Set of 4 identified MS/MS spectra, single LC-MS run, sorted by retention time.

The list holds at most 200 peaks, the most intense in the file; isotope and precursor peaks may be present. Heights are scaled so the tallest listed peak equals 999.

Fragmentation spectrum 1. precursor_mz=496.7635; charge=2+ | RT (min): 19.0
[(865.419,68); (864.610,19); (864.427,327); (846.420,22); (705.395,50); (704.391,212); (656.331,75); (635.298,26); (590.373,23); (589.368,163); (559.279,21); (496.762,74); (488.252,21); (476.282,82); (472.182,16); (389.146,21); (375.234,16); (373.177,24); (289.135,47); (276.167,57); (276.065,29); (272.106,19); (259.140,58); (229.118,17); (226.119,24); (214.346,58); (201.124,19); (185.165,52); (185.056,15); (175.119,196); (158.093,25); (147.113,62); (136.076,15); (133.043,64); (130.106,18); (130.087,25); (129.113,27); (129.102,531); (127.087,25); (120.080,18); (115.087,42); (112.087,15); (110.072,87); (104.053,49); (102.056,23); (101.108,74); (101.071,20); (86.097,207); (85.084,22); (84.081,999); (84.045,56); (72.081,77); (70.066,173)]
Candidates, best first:
  KC[+57.0215]DLTVTR (0.99)
Modifications: carbamidomethylation on C2; Precursor mass error: +0.4 ppm; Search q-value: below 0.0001; Neutral mass: 991.512 Da
Peak labels: 72.081 is immonium V | 84.081 is immonium K-17 | 85.084 is immonium K-17 iso1 | 86.097 is immonium L/I | 101.108 is a1 | 112.087 is immonium R-17 | 129.113 is immonium R | 133.043 is immonium C(cam) | 158.093 is y1-17 | 175.119 is y1 | 259.140 is y2-17 | 272.106 is b2-17 | 276.167 is y2 | 289.135 is b2 | 375.234 is y3 | 476.282 is y4 | 488.252 is prec-17(2+) | 496.762 is prec(2+) | 589.368 is y5 | 590.373 is y5 iso1 | 704.391 is y6 | 705.395 is y6 iso1 | 846.420 is y7-18 | 864.427 is y7

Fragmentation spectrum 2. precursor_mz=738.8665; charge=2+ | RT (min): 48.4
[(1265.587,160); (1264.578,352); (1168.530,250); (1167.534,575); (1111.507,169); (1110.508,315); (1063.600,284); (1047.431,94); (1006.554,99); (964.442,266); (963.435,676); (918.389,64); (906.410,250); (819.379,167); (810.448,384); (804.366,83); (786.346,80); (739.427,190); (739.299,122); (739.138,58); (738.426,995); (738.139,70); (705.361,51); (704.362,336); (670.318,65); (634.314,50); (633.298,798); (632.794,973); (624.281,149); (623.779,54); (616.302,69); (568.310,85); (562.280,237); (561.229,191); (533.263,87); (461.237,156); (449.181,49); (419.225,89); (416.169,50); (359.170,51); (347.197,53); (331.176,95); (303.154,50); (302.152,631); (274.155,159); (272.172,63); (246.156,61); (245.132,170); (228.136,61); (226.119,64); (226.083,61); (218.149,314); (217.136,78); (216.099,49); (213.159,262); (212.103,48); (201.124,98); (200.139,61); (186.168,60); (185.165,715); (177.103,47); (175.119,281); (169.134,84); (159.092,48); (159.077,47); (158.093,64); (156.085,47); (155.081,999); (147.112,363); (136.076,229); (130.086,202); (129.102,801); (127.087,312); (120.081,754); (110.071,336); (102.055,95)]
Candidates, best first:
  VLPGFGSDAATNEAK (0.90)
Modifications: none; Precursor mass error: -4.9 ppm; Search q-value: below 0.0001; Neutral mass: 1475.718 Da
Peak labels: 102.055 is immonium E | 120.081 is immonium F | 127.087 is int PG-28 | 129.102 is y1-18 | 130.086 is y1-17 | 147.112 is y1 | 155.081 is int PG | 156.085 is int PG iso1 | 185.165 is a2 | 186.168 is a2 iso1 | 200.139 is y2-18 | 201.124 is y2-17 | 213.159 is b2 | 216.099 is int TN | 218.149 is y2 | 302.152 is int PGF | 303.154 is int PGF iso1 | 347.197 is y3 | 359.170 is int PGFG | 461.237 is y4 | 561.229 is int PGFGSD | 562.280 is y5 | 616.302 is y6-17 | 623.779 is y13-18(2+) | 624.281 is y13-17(2+) | 632.794 is y13(2+) | 633.298 is y13(2+) iso1 | 704.362 is y7 | 705.361 is y7 iso1 | 819.379 is y8 | 906.410 is y9 | 963.435 is y10 | 964.442 is y10 iso1 | 1110.508 is y11 | 1111.507 is y11 iso1 | 1167.534 is y12 | 1168.530 is y12 iso1 | 1264.578 is y13 | 1265.587 is y13 iso1

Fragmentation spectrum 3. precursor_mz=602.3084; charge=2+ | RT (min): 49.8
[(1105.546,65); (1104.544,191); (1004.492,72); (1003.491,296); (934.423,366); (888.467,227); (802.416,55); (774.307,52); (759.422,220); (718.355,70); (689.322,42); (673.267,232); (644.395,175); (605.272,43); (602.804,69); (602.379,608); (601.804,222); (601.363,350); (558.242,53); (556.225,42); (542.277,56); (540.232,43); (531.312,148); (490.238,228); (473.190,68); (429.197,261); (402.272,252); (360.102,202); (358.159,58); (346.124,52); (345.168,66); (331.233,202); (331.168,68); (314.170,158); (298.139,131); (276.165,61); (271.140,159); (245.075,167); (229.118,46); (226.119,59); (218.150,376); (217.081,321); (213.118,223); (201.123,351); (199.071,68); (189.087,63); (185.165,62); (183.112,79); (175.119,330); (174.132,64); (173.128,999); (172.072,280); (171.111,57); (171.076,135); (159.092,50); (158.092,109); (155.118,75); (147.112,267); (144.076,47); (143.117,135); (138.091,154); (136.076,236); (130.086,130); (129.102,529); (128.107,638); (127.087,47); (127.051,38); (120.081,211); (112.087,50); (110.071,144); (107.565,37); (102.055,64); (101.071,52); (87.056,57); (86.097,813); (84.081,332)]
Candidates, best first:
  VTDEDLEAIAK (0.99)
Modifications: none; Precursor mass error: -0.7 ppm; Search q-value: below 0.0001; Taxon: Dreissena polymorpha; Neutral mass: 1202.602 Da
Peak labels: 84.081 is immonium K-17 | 86.097 is immonium L/I | 102.055 is immonium E | 129.102 is y1-18 | 130.086 is y1-17 | 147.112 is y1 | 173.128 is a2 | 174.132 is a2 iso1 | 183.112 is b2-18 | 189.087 is int TD-28 | 199.071 is int TD-18 | 201.123 is b2 | 217.081 is int TD | 218.150 is y2 | 229.118 is int DL | 245.075 is int DE | 298.139 is b3-18 | 314.170 is int LEA | 331.233 is y3 | 346.124 is int TDE | 358.159 is int EDL | 360.102 is int DED | 402.272 is y4 | 429.197 is int DLEA | 473.190 is int DEDL | 531.312 is y5 | 644.395 is y6 | 759.422 is y7 | 888.467 is y8 | 1003.491 is y9 | 1004.492 is y9 iso1 | 1104.544 is y10 | 1105.546 is y10 iso1
Likely also present: NGVSEIDWER/2 at m/z 602.78, with 172.072 is b2 | 175.119 is y1 | 271.140 is b3 | 490.238 is y3 | 718.355 is y5 | 934.423 is y7

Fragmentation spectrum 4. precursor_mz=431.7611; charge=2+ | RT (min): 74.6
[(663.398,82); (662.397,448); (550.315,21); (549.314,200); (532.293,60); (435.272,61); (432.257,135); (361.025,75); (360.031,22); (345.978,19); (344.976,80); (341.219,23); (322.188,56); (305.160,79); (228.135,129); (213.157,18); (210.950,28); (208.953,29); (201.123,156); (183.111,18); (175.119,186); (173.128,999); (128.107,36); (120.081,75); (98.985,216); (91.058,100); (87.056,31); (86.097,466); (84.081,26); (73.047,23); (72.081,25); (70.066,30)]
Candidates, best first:
  SILNLFR (0.98)
Modifications: none; Precursor mass error: +0.5 ppm; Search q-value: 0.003; Taxon: Dreissena polymorpha; Neutral mass: 861.508 Da
Peak labels: 86.097 is immonium L/I | 87.056 is immonium N | 120.081 is immonium F | 173.128 is a2 | 175.119 is y1 | 183.111 is b2-18 | 201.123 is b2 | 228.135 is int LN | 305.160 is y2-17 | 322.188 is y2 | 341.219 is int ILN | 435.272 is y3 | 532.293 is y4-17 | 549.314 is y4 | 550.315 is y4 iso1 | 662.397 is y5 | 663.398 is y5 iso1

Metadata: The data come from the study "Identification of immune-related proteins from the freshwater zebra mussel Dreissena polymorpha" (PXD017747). The sample derives from Dreissena polymorpha. Protein digestion was performed with trypsin. Run on Q Exactive HF.